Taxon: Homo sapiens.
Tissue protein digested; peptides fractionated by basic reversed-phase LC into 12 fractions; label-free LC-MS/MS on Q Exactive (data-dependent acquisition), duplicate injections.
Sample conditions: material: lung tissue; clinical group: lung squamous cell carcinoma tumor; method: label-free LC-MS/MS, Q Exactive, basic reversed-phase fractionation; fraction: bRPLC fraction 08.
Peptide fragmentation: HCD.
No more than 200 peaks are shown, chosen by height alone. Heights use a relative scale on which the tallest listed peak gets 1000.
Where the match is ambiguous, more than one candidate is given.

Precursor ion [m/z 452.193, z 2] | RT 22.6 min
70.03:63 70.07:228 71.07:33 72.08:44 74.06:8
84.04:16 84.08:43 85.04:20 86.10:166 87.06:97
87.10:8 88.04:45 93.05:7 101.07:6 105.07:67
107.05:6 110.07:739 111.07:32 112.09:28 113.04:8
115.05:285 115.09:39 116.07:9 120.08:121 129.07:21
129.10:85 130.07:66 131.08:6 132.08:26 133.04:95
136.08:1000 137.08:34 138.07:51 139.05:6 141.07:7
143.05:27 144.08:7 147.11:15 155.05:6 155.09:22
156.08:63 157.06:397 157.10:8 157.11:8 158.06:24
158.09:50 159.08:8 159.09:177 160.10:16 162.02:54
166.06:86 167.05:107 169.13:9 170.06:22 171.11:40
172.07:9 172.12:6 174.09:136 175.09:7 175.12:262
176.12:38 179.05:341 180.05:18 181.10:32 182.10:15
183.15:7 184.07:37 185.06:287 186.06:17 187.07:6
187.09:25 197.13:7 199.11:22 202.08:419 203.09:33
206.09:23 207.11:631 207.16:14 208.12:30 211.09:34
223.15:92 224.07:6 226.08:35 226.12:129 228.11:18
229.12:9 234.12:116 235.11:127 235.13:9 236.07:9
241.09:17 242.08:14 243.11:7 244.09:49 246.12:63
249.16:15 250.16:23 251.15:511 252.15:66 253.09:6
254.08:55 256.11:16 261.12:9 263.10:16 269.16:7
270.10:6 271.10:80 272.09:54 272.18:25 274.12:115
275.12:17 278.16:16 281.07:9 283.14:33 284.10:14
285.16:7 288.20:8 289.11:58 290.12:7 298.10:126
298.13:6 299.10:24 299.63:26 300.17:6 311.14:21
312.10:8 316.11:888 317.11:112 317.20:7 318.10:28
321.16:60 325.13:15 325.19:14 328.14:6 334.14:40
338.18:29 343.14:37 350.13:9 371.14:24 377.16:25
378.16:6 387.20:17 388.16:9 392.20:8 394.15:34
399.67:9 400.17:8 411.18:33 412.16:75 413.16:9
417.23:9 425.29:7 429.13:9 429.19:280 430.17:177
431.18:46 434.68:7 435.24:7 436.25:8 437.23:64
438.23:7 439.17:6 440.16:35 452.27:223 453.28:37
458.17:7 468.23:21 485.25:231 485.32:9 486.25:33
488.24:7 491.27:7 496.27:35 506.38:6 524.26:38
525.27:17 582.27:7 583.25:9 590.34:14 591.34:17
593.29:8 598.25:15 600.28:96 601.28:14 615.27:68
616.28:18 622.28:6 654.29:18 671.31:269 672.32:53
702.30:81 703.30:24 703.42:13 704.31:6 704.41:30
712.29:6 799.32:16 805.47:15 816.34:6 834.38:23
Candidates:
1. SNSWLHC[Carbamidomethyl]	firm
Formula: C38H54N12O12S
Calculated monoisotopic mass: 902.3705 Da
Matched intensity: 36%
Bonds covered: 6 of 6
Protein: Stromelysin-2 (MMP10, P09238)
Species: Homo sapiens
Neutral mass: 902.371 Da
Order not shown by the fragments: none
Ions assigned: y2 316.11, immonium H 110.07, b2 202.08, y1 179.05, b2-NH3 185.06, y3 429.19, immonium W 159.09, immonium L/I 86.10, a2 174.09, y2-H2O 298.10, y2 iso1 317.11, immonium N 87.06, immonium C(cam) 133.04, y5 702.30, b3-H2O 271.10, y4 615.27, WLH internal 437.23, b3 289.11, b3-NH3 272.09, SWLH internal 524.26, b2-H2O 184.07, y3-H2O 411.18, b2 iso1 203.09, immonium H iso1 111.07, y2-H2O iso1 299.10, y5 iso1 703.30, y1 iso1 180.05, y4 iso1 616.28, SWLH internal iso1 525.27, SWL internal 387.20, b2-NH3 iso1 186.06, y6-NH3 799.32, immonium W iso1 160.10, NSW internal 388.16, y6-H2O 2+ 399.67, a3 261.12, y6-NH3 2+ 400.17, immonium L/I iso1 87.10, b4-NH3 458.17, WLH internal iso1 438.23, b3 iso1 290.12, y5 iso2 704.31, y6 816.34